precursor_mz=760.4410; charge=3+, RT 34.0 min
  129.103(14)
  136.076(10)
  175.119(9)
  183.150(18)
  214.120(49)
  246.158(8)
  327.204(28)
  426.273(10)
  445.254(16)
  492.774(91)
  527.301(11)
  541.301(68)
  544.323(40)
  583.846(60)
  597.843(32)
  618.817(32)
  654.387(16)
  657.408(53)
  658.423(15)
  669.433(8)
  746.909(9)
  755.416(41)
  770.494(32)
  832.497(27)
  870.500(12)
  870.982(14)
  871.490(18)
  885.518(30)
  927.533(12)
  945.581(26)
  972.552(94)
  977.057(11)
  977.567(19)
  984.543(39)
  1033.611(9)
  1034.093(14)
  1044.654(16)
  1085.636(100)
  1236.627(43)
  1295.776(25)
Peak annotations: y1 +R = 175.119, y2 +A = 246.158, y4 +QA = 445.254, y5 +V = 544.323, y6 +I = 657.408, y7 +I = 770.494, y8 +D = 885.518, y9 +S = 972.552, y10 +L = 1085.636, y12 +PI = 1295.776, y16^2 = 870.982, y17^2 +L = 927.533, y18^2 +V = 977.057, y19^2 +I = 1033.611, b2 +VN = 214.120, b3 +I = 327.204, b4 +V = 426.273, b8 = 870.500, b9 +N = 984.543, b9^2 = 492.774, b10^2 +P = 541.301, b11^2 +I = 597.843, b12^2 +L = 654.387, b14^2 +SD = 755.416, y5-17 = 527.301, b14-17^2 = 746.909, y16^2 iso1 = 871.490, y18^2 iso1 = 977.567
Sequences that fit:
#1 VNIVLHGHNPILSDIIVQAAR, probability 99%
PTMs: none | Formula: C102H171N31O28 | Monoisotopic mass: 2278.2910 Da | Precursor mass error: +4.5 ppm | Bond coverage: 16 of 20 | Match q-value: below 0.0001 | Protein match: Carbon monoxide dehydrogenase (SAMN02745219_00985, A0A1M6DNM0) | Residues: 276-296 | Neutral mass: 2278.301 Da | Residues the ladder does not order: V1-N2, H6-H8, Q18-A19
Probable co-eluting peptide: KLINSLYIVPEELEQHNLK, 3+, precursor 760.76. Ions: b6 = 669.433, b7 = 832.497, b8 = 945.581, b9 = 1044.654, y10 = 1236.627

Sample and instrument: The sample originates from Desulfofundulus sp. TPOSR. Sample conditions: strain: TPOSR (DSM 110707); genome: GCF_011393055.1; material: cells; treatment: lactate (20 mM) as electron donor; time: mid-exponential phase. Cleavage enzyme: trypsin. Spectra from Orbitrap Exploris 480, fragmentation method HCD.